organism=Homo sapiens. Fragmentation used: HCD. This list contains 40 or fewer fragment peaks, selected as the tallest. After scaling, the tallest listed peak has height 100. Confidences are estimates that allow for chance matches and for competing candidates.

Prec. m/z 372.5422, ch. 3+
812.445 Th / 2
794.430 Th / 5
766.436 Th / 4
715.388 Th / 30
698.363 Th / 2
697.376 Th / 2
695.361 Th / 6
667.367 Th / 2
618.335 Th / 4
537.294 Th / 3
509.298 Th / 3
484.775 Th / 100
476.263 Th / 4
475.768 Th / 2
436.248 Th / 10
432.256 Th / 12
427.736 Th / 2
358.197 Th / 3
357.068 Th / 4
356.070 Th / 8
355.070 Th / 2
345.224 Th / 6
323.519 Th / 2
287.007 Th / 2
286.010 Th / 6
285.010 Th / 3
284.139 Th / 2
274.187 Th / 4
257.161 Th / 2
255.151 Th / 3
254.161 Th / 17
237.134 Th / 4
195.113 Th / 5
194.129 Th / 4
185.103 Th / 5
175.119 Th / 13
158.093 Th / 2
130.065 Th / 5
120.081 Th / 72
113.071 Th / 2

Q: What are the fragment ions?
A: imm F (120.08) | y1-NH3 (158.09) | y1 (175.12) | int. PR (254.16) | y2-NH3 (257.16) | y2 (274.19) | int. PW (284.14) | y8+++ (323.52) | y3 (345.22) | y6++ (358.20) | y7-NH3++ (427.74) | y4 (432.26) | y7++ (436.25) | y8-H2O++ (475.77) | y8-NH3++ (476.26) | y8++ (484.78) | int. PRPW (537.29) | y5 (618.34) | int. PRPWSA (695.36) | y6-H2O (697.38) | y6-NH3 (698.36) | y6 (715.39)

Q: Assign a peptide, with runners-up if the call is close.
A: FPRPWSAVR
Confidence in the match: 0.99